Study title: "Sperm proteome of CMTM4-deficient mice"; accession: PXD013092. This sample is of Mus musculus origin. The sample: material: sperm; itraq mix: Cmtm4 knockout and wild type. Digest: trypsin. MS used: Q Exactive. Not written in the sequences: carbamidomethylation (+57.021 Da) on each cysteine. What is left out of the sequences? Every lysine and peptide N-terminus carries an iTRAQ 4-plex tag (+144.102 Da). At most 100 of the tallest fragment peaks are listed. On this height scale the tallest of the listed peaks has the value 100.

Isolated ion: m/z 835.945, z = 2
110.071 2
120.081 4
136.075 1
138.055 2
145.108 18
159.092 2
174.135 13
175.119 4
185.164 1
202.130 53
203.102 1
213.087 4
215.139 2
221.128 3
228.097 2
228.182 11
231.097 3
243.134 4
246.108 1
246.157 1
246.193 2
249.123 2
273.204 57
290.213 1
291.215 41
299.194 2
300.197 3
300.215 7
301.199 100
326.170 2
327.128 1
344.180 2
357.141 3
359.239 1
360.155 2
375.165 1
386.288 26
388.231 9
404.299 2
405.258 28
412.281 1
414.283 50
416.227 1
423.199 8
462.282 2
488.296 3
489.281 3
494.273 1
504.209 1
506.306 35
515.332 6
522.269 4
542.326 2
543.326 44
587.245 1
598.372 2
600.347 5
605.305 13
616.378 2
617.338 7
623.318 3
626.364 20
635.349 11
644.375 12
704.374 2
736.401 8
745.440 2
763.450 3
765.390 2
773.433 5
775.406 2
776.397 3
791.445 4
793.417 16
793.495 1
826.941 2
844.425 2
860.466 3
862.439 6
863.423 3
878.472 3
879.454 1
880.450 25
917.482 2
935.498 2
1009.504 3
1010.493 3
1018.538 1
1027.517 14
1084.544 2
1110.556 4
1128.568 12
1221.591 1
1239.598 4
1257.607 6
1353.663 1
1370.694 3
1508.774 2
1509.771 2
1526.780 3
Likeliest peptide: GVLETFSGTETNK - secure
Formula: C67[13C]6H119N17[15N]2O25 | Theoretical neutral mass: 1669.8767 Da | Organism: Mus musculus | Residues the ladder does not order: none
Labelled peaks:
immonium F 120.081
tag ion 145.108
a1+ 174.135
b1+ 202.130
internal ET-CO 203.102
internal ET-H2O 213.087
internal LE-CO 215.139
internal TF-CO 221.128
internal SGT-H2O 228.097
internal ET 231.097
internal LE 243.134
internal SGT 246.108
internal TF 249.123
a2+ 273.204
y1+ 291.215
b2+ 301.199
internal LET-H2O 326.170
internal LET 344.180
a3+ 386.288
y2-NH3+ 388.231
y2+ 405.258
b3+ 414.283
y3-H2O+ 488.296
y3-NH3+ 489.281
y3+ 506.306
a4+ 515.332
b4+ 543.326
a5+ 616.378
y4-H2O+ 617.338
b5-H2O+ 626.364
y4+ 635.349
b5+ 644.375
y5+ 736.401
a6+ 763.450
b6-H2O+ 773.433
y6-H2O+ 775.406
y6-NH3+ 776.397
b6+ 791.445
y6+ 793.417
precursor-H2O++ 826.941
b7-H2O+ 860.466
y7-H2O+ 862.439
y7-NH3+ 863.423
b7+ 878.472
y7+ 880.450
b8-H2O+ 917.482
b8+ 935.498
y8-H2O+ 1009.504
y8-NH3+ 1010.493
b9-H2O+ 1018.538
y8+ 1027.517
y9-H2O+ 1110.556
y9+ 1128.568
y10-H2O+ 1239.598
y10+ 1257.607
y11-NH3+ 1353.663
y11+ 1370.694